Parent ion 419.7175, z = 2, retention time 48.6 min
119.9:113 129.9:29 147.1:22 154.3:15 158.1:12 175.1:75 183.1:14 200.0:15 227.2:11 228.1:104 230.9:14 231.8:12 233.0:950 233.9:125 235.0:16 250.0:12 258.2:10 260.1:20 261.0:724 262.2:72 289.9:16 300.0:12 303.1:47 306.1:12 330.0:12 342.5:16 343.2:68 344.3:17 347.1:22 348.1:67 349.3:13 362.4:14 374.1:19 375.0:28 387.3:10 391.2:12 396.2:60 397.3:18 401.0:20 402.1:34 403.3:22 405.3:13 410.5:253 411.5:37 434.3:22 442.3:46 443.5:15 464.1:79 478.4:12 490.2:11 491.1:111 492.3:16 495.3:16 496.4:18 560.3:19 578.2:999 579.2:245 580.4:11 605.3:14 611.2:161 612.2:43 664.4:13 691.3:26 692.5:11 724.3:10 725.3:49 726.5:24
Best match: LFSGMQR (very strong)
Elemental formula: C36H59N11O10S
Monoisotopic mass: 837.4167 Da
Matched intensity: 71%
Species: Escherichia coli
Observed mass: 837.420 Da
Identified fragments: 119.9 (F immonium), 175.1 (y1), 233.0 (a2), 261.0 (b2), 303.1 (y2), 348.1 (b3), 410.5 (precursor-H2O++), 434.3 (y3), 491.1 (y4), 578.2 (y5), 579.2 (y5 13C), 725.3 (y6)

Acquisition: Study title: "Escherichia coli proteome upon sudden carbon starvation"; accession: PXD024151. Sample: Escherichia coli. Cleaved with trypsin. Acquisition details: instrument LTQ Orbitrap Elite, fragmentation CID. Low-resolution MS/MS; allow 0.5 m/z on fragment masses.